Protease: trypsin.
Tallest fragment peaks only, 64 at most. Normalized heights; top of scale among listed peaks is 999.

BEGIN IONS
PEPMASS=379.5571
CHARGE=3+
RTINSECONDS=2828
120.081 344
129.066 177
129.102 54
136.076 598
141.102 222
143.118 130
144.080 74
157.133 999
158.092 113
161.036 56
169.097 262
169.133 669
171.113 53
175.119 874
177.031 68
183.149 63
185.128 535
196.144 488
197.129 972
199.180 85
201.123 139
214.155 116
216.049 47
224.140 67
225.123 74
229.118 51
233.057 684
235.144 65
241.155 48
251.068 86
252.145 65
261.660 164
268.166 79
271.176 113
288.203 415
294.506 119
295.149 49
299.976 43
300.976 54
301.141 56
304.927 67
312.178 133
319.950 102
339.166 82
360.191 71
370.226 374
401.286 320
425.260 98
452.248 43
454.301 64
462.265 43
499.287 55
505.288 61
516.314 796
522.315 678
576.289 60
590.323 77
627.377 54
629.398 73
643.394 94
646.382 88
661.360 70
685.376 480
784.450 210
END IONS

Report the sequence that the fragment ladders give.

With m/z 379.5571 and charge 3+, the precursor has a neutral mass of 1135.649 Da.

y ladder (C-terminus first), start = water + proton (19.018):
y1 175.119: +156.101 = R
y2 312.178: +137.059 = H
y3 425.260: +113.082 = L/I
y4 522.315: +97.055 = P
y5 685.376: +163.061 = Y
y6 784.450: +99.074 = V
The gap from the last y ion to the whole peptide (MH+) is 352.21, which corresponds to unidentified residues

Partial sequence: <gap 352.21>VYPLHR. Read L as L or I.

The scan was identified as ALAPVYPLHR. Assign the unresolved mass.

352.21 Da is ALAP, whose residues add up to 352.211.
Calculated mass 1135.650 Da; observed 1135.649 Da.

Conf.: 0.99
Peak annotations: {"imm. Y": 136.076, "a2": 157.133, "y1-NH3": 158.092, "y1": 175.119, "b2": 185.128, "y4++": 261.660, "internal-APV": 268.166, "y7+++": 294.506, "y2-NH3": 295.149, "y2": 312.178, "internal-PVY": 360.191, "y3": 425.260, "y4-NH3": 505.288, "y4": 522.315, "y5": 685.376, "y6": 784.450}